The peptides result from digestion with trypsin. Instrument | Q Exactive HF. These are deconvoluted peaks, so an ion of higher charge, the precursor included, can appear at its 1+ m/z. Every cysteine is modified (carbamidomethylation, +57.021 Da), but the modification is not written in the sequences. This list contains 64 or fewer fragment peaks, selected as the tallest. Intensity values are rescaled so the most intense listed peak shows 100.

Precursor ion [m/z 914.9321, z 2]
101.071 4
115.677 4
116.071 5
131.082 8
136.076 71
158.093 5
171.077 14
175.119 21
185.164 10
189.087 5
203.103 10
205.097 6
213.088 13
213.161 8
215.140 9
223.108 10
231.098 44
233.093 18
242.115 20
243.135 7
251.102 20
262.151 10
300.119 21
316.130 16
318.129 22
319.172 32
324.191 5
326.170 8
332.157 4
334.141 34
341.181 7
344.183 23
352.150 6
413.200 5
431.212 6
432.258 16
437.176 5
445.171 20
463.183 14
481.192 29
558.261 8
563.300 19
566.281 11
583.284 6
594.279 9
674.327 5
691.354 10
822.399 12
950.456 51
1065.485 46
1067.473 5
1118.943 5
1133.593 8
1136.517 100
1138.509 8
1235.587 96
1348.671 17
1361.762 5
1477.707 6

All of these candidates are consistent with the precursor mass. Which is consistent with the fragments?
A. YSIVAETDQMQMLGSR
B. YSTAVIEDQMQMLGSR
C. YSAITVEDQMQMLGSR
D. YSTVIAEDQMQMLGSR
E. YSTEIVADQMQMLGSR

Candidate E: YSTEIVADQMQMLGSR. Compare the matched b and y ions: 11 for A, 13 for B, 11 for C, 13 for D and 18 for E.

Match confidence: 0.99
Ions assigned: y1 = 175.119, y2 = 262.151, y3 = 319.172, y4 = 432.258, y5 = 563.300, y6 = 691.354, y7 = 822.399, y8 = 950.456, y9 = 1065.485, y10 = 1136.517, y11 = 1235.587, y12 = 1348.671, y13 = 1477.707, b2 = 251.102, b3 = 352.150, b4 = 481.192, b5 = 594.279, b10 = 1138.509, y1-17 = 158.093, y6-17 = 674.327, b2-18 = 233.093, b3-18 = 334.141, b4-18 = 463.183, a2 = 223.108, a5 = 566.281, ST-18 internal = 171.077, IV-28 internal = 185.164, ST internal = 189.087, TE-28 internal = 203.103, TE-18 internal = 213.088, IV internal = 213.161, EI-28 internal = 215.140, TE internal = 231.098, EI internal = 243.135, STE-18 internal = 300.119, STE internal = 318.129, TEI-18 internal = 326.170, TEI internal = 344.183, STEI internal = 431.212, imm. Q = 101.071, imm. Y = 136.076